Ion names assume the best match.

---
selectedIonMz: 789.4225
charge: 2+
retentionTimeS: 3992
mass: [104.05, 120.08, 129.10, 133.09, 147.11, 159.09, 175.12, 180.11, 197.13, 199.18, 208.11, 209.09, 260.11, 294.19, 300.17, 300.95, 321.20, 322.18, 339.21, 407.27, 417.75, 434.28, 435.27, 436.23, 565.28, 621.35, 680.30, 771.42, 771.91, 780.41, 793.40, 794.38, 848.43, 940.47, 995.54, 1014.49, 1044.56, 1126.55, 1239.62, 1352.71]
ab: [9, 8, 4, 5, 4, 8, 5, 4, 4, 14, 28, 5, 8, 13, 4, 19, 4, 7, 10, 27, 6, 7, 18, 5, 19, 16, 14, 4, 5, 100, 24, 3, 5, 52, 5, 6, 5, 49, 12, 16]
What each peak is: 120.08: imm. F; 159.09: imm. W; 175.12: y_1; 208.11: b_2-H2O; 209.09: b_2-NH3; 300.17: IW internal; 321.20: b_3-H2O; 322.18: b_3-NH3; 339.21: b_3; 434.28: b_4-H2O; 435.27: b_4-NH3; 436.23: y_3; 565.28: y_4; 621.35: b_5-NH3; 680.30: y_5; 780.41: prec-H2O 2+; 793.40: y_6; 940.47: y_7; 995.54: b_8-H2O; 1126.55: y_8; 1239.62: y_9; 1352.71: y_10
Proposed peptide: QPIIWFLDEFNR (0.99)
Modified residues: none
Calculated monoisotopic mass: 1576.8038 Da
Precursor mass error: +16.9 ppm
Matched intensity: 74%
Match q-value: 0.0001
Measured neutral mass: 1576.830 Da
Residues the ladder does not order: Q1-P2, F10-N11

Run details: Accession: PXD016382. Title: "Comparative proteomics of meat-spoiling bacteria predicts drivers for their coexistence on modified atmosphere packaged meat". Recorded for this sample: material: bacterial cells; medium: meat simulation medium; time: exponential growth phase. Protein cleavage by trypsin. MS2 spectra: HCD, acquired on Q Exactive HF-X.